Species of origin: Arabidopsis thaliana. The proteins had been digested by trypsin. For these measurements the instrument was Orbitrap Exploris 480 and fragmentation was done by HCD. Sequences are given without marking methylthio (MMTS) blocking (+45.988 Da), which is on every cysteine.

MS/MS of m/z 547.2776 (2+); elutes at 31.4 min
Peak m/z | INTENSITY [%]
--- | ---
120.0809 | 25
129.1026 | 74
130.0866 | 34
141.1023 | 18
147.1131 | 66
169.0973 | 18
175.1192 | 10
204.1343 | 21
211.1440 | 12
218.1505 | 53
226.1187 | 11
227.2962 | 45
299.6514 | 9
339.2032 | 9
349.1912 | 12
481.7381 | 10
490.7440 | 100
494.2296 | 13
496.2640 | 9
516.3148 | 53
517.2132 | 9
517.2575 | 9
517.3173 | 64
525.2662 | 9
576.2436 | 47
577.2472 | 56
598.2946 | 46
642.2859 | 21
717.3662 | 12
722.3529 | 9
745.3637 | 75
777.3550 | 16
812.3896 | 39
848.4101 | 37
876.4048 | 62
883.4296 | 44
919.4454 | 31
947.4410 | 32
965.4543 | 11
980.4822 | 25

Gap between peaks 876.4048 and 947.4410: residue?
The observed gap, 71.0362, agrees with the residue mass of alanine (A), 71.0371.

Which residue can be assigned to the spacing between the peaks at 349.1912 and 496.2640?
The spacing comes out at 147.0728. That corresponds to phenylalanine (F), residue mass 147.0684.

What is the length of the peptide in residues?
Residues: 9.

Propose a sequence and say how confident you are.
* TRNPEFMAK (99%)

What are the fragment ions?
m/z 745.3637: b6
m/z 129.1026: y1-H2O
m/z 147.1131: y1
m/z 876.4048: b7
m/z 218.1505: y2
m/z 598.2946: b5
m/z 848.4101: a7
m/z 130.0866: y1-NH3
m/z 947.4410: b8
m/z 919.4454: a8
m/z 120.0809: F immonium
m/z 717.3662: a6
m/z 349.1912: y3
m/z 496.2640: y4
m/z 299.6514: b5²⁺
m/z 722.3529: y6

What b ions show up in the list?
b5, b6, b7 and b8.

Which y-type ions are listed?
y1, y2, y3, y4 and y6.